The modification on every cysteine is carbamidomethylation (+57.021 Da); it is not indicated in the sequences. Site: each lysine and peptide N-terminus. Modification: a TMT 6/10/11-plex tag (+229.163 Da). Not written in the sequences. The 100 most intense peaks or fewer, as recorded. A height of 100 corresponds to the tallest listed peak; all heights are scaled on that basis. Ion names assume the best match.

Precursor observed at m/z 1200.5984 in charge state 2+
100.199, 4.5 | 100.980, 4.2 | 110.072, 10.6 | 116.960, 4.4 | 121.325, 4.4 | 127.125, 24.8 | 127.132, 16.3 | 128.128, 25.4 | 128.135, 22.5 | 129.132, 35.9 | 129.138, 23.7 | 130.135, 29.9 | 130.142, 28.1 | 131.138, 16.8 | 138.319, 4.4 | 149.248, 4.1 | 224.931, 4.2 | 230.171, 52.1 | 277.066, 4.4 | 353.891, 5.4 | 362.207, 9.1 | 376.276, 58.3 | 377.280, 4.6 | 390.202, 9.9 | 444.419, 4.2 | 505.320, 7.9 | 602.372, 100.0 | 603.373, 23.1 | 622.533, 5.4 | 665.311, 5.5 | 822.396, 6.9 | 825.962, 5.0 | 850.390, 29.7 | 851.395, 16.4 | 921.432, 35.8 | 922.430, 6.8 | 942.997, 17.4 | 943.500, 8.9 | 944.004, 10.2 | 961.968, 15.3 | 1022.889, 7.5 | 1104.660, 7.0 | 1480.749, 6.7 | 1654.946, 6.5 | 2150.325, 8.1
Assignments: 376.276 -> y1; 505.320 -> y2; 602.372 -> y3; 390.202 -> b1; 665.311 -> b4; 850.390 -> b6; 921.432 -> b7; 362.207 -> a1; 822.396 -> a6; 110.072 -> imm(H); 230.171 -> tag ion; 127.125 -> reporter; 127.132 -> reporter; 128.128 -> reporter; 128.135 -> reporter; 129.132 -> reporter; 129.138 -> reporter; 130.135 -> reporter; 130.142 -> reporter; 131.138 -> reporter; 377.280 -> y1 13C; 603.373 -> y3 13C; 851.395 -> b6 13C; 922.430 -> b7 13C
Possible peptides:
1) CSTSGQAPEQEGSLHPEK	90%
Mods: only the fixed ones
Calculated monoisotopic mass: 2399.1793 Da
Mass error: +1.2 ppm
Backbone bonds with an ion: 7 of 17
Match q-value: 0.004
Neutral mass: 2399.182 Da

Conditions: Source species: Mus musculus. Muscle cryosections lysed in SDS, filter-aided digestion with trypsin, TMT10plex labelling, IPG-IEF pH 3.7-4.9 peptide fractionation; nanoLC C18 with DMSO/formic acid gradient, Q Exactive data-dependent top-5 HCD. The digestion used trypsin. Fragmentation by HCD; spectra measured on Q Exactive.